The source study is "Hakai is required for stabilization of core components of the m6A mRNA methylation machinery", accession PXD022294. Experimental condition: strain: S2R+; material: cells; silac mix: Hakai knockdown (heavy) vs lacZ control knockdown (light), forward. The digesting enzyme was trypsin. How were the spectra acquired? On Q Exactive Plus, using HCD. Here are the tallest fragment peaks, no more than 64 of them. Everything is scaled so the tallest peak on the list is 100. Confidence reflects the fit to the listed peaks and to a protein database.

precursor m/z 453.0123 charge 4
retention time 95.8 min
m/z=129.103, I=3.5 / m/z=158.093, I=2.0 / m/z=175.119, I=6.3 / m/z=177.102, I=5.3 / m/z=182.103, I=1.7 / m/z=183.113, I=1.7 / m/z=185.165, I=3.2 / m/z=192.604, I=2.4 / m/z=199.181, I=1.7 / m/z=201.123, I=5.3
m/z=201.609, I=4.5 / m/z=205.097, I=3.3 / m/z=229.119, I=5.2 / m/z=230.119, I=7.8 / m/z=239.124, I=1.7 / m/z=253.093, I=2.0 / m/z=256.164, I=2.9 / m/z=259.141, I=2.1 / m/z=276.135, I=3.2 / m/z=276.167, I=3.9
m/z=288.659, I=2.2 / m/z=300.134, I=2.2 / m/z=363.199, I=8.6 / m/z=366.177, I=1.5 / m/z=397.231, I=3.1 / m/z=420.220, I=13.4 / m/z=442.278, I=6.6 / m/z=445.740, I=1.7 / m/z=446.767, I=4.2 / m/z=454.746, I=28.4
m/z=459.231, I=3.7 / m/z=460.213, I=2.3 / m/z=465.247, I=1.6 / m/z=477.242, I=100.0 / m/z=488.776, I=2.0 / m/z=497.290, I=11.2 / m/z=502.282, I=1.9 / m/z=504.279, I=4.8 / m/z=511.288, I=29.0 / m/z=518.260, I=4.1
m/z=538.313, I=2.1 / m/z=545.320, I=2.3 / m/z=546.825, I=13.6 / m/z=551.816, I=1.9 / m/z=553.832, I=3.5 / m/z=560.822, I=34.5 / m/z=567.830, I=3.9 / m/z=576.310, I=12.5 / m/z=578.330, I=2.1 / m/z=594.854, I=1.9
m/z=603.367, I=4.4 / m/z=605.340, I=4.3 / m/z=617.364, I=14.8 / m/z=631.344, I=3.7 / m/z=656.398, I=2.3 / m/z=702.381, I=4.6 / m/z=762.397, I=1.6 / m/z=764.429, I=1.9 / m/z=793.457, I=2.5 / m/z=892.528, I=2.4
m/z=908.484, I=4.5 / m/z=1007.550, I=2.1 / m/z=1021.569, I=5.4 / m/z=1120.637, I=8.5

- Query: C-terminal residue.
  That is arginine (R).

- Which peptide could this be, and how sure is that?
  LDKSVIHDIVLVGGSTR
P(correct): 99%
Next best: nothing close

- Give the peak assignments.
  y1-NH3 at 158.093 | y1 at 175.119 | y3(2+) at 182.103 | a2 at 201.123 | y4-H2O(2+) at 201.609 | b2 at 229.119 | y5-H2O(2+) at 230.119 | y5(2+) at 239.124 | internal HD at 253.093 | y2-NH3 at 259.141 | y2 at 276.167 | y6(2+) at 288.659 | y3 at 363.199 | internal IHD at 366.177 | b7(2+) at 397.231 | y4 at 420.220 | b8-H2O(2+) at 445.740 | b8(2+) at 454.746 | y5-H2O at 459.231 | y5-NH3 at 460.213 | internal VIHD at 465.247 | y5 at 477.242 | b9-H2O(2+) at 502.282 | b9(2+) at 511.288 | b10-H2O(2+) at 551.816 | b10(2+) at 560.822 | y6 at 576.310 | b11(2+) at 617.364 | b6 at 656.398 | b7 at 793.457 | b8 at 908.484 | b9 at 1021.569 | b10 at 1120.637